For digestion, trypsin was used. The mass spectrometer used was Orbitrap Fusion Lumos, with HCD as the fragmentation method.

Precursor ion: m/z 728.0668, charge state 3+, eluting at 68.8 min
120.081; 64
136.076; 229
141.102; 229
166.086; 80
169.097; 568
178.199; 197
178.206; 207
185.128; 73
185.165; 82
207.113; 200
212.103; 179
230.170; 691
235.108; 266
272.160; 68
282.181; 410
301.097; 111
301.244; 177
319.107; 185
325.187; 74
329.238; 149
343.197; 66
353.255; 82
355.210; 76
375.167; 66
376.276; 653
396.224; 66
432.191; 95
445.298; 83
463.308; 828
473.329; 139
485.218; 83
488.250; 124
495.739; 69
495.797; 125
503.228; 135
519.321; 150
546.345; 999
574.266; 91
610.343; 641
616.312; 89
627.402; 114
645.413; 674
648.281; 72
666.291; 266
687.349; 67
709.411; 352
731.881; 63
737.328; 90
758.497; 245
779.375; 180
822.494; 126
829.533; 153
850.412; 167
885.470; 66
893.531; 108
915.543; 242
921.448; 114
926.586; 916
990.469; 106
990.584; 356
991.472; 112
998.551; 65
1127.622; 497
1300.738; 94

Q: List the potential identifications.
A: {"YAIC(cam)SALAASALPALVM(ox)SK(tmt)": "99%"}

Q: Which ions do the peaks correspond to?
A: 376.28: y1, 463.31: y2, 610.34: y3, 709.41: y4, 355.21: y4++, 822.49: y5, 893.53: y6, 990.58: y7, 495.80: y7++, 235.11: b2, 666.29: b6, 779.38: b7, 850.41: b8, 921.45: b9, 445.30: y2-H2O, 546.35: y3-CH4SO, 645.41: y4-CH4SO, 758.50: y5-CH4SO, 829.53: y6-CH4SO, 926.59: y7-CH4SO, 648.28: b6-H2O, 990.47: b10-H2O, 207.11: a2, 272.16: int SAL, 282.18: int ALP, 301.10: int C(cam)SA-H2O, 319.11: int C(cam)SA, 343.20: int SALA, 432.19: int AIC(cam)S, 136.08: imm Y, 230.17: intact tag, 991.47: b10-H2O M+1

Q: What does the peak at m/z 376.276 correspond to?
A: Peak at m/z 376.276, assigned y1: the last residue (K), charge 1+.